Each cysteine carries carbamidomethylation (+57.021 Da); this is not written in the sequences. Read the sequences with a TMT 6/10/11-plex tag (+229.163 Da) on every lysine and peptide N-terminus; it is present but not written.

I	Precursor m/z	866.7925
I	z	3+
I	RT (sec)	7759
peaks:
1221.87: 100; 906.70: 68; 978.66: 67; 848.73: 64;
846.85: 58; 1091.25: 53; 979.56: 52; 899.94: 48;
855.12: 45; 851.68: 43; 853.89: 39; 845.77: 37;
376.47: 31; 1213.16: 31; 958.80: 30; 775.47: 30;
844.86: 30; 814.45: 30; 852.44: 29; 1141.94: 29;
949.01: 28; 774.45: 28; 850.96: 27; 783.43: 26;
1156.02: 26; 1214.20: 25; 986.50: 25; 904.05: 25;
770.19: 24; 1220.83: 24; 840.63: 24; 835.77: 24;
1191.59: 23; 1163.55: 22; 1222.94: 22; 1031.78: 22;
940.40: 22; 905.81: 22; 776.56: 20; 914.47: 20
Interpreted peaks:
y11: 1221.87
y13^2: 770.19
y15^2: 848.73
y16^2: 905.81
y20^2: 1141.94
b9: 1191.59
b13^2: 850.96
b15^2: 978.66
b18^2: 1156.02
b7-NH3: 986.50
a9: 1163.55
y19^2 or b17^2: 1091.25
y11 iso1: 1222.94
Putative IDs: {"STLQENTGMWLLPVRPQEGGR": 0.90}
Elemental formula: C110[13C]4H185N32[15N]O34S | Theoretical neutral mass: 2597.3587 Da | Error: -1.2 ppm | Share of listed intensity explained: 36% | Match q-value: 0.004 | Source protein: Dystonin (DST, Q03001) | Observed mass: 2597.356 Da

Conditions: Derived from Homo sapiens. Protease: trypsin. The mass spectrometer used was Orbitrap Fusion, with CID as the fragmentation method. The fragment scans are low resolution (about ±0.5 m/z).